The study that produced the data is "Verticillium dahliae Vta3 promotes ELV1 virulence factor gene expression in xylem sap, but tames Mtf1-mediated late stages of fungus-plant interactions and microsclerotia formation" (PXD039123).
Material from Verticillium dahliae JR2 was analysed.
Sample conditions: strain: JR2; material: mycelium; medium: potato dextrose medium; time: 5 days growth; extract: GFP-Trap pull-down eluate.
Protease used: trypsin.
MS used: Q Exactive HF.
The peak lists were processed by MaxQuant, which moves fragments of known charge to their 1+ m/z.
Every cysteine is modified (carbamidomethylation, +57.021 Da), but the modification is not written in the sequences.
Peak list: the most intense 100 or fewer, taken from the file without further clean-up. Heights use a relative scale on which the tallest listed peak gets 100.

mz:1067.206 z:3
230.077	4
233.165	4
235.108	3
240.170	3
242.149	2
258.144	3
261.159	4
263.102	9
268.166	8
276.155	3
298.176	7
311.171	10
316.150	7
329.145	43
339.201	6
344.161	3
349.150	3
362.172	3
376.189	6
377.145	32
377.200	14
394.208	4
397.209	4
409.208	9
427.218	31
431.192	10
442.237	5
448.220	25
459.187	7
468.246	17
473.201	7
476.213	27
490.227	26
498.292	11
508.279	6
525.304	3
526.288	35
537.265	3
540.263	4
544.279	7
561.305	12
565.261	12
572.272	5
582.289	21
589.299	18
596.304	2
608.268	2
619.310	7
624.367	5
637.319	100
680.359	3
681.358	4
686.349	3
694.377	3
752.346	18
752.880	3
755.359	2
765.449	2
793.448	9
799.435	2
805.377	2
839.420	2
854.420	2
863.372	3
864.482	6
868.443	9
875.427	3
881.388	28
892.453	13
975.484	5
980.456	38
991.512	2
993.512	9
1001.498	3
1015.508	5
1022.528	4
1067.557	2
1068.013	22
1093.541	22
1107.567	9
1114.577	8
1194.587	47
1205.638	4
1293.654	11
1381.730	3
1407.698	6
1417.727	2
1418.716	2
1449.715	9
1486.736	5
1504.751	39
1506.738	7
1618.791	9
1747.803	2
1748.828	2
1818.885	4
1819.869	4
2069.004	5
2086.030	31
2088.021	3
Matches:
1) VNDFIPISEVPGIAENPNVTLVEDPYTEK	99%
Calculated monoisotopic mass: 3198.5972 Da
Protein match: Clustered mitochondria protein homolog (CLU1, A0A444RVN0)
Position in protein: 98-126
Precursor neutral mass: 3198.596 Da
Order not fixed by the main ion series: V1-D3, S8-E9, P11-I13, A14-E15, E28-K29
Annotated peaks: y5 = 637.319, y10 = 1194.587, b3 = 329.145, y13 = 1504.751, y8 = 980.456, int(PISEV) = 526.288, int(NDF) = 377.145, int(PISE) = 427.218, y19 = 2086.030, y7 = 881.388, b4 = 476.213, int(NDFI) = 490.227, a4 = 448.220, y9 = 1093.541, int(PGIAEN) = 582.289, b5 = 589.299, y6 = 752.346, int(PGIAE) = 468.246, y3 = 377.200, a5 = 561.305, y11 = 1293.654, int(PNV) = 311.171, int(DF) = 263.102, y14 = 1618.791, int(PGI) = 268.166, b10 = 1114.577, int(SEV) = 316.150, b4-NH3 = 459.187, y5-H2O = 619.310, int(PIS) = 298.176, int(PGIA) = 339.201, int(DFI) = 376.189, y12 = 1407.698, int(PNVTLV) = 624.367, y13-H2O = 1486.736, y19-NH3 = 2069.004, b5-NH3 = 572.272, b9 = 1015.508, int(ND) = 230.077, y16 = 1818.885, int(FI) = 261.159, y4 = 540.263, int(FI-CO) = 233.165, int(DF-CO) = 235.108, y2 = 276.155, y13²⁺ = 752.880, b6 = 686.349, y2-H2O = 258.144, int(PYT) = 362.172, y7-H2O = 863.372, int(PYT-H2O) = 344.161, int(PNVTL) = 525.304, b13 = 1381.730, b7 = 799.435, int(GIA) = 242.149